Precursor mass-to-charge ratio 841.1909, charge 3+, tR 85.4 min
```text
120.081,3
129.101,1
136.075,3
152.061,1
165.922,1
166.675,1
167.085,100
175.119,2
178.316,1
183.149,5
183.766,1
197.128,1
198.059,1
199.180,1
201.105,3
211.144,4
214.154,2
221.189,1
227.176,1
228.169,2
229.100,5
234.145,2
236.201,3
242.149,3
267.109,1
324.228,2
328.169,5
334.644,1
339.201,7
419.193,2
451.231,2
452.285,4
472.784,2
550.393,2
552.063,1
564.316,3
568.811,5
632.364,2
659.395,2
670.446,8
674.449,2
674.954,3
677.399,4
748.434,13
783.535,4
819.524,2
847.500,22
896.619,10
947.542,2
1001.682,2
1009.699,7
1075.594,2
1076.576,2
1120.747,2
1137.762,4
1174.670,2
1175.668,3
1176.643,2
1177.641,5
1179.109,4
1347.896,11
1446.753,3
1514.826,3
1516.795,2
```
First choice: EHLALLAVPMVPLQIILPLIISK (confidence 0.99)
Elemental formula: C121H209N27O28S
From protein: Acetyl-coenzyme A transporter 1 (SLC33A1, O00400)
Location: 343-365
Taxon: Homo sapiens
Identified fragments:
  234.145 y2
  670.446 y6
  783.535 y7
  896.619 y8
  1009.699 y9
  1137.762 y10
  1347.896 y12
  674.449 y12²⁺
  267.109 b2
  451.231 b4
  564.316 b5
  677.399 b6
  339.201 b6²⁺
  748.434 b7
  847.500 b8
  472.784 b9²⁺
  1075.594 b10
  1174.670 b11
  129.101 y1-H2O
  1120.747 y10-NH3
  659.395 b6-H2O
  324.228 internal ILP
  328.169 internal VPM
  452.285 internal PLQI
  1175.668 b11 M+1

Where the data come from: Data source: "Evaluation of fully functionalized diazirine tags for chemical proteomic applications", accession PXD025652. The sample originates from Homo sapiens. Digestion: trypsin. Fragmentation: HCD; instrument: Orbitrap Fusion Lumos.